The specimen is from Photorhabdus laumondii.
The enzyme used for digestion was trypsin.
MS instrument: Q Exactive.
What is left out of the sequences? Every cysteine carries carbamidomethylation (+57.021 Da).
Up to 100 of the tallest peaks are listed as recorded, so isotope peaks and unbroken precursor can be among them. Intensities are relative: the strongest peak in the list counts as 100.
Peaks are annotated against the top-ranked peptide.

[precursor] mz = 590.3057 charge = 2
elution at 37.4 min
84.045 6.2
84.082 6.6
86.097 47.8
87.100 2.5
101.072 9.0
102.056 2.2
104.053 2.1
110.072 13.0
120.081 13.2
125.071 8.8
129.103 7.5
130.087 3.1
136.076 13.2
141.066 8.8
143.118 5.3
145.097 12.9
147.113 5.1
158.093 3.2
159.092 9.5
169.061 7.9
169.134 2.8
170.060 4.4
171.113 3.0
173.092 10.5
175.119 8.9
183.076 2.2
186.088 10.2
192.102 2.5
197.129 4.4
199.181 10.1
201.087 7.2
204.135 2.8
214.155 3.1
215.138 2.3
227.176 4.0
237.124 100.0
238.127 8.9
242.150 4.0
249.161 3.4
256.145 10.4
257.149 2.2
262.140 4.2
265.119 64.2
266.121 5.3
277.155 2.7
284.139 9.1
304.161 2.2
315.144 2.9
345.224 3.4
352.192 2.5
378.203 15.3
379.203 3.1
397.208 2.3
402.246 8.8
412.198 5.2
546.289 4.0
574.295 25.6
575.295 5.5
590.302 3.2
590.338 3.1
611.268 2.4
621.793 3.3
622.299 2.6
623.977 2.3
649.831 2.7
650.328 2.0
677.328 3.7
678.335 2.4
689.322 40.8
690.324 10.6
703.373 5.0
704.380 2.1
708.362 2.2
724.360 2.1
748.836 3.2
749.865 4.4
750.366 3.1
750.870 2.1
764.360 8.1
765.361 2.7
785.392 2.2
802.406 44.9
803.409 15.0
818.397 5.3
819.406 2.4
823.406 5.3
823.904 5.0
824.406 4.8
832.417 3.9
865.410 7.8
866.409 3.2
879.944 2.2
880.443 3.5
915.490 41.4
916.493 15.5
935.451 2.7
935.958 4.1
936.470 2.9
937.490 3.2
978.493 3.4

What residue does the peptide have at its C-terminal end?
Arginine, symbol R.

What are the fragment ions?
imm(L/I) (86.097); imm(L/I) isotope (87.100); imm(Y) (136.076); y1-NH3+ (158.093); y1+ (175.119); int. LL-CO (199.181); int. LL (227.176); a2+ (237.124); a2+ isotope (238.127); int. YL-CO (249.161); b2+ (265.119); b2+ isotope (266.121); int. YL (277.155); b3+ (378.203); b3+ isotope (379.203); y3+ (402.246); y5+ (574.295); y5+ isotope (575.295); precursor++ (590.302); y6+ (689.322); y6+ isotope (690.324); y7+ (802.406); y7+ isotope (803.409); y8+ (915.490); y8+ isotope (916.493)

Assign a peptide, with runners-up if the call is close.
TYLLDGDNLR
Match confidence: 0.99
Close rivals: none
Probably co-isolated: EALTSMIEER, 2+, precursor 589.79. Ions: b2+ (201.087); y2+ (304.161); y4+ (546.289); y5+ (677.328); y6+ (764.360); y7+ (865.410); y8+ (978.493)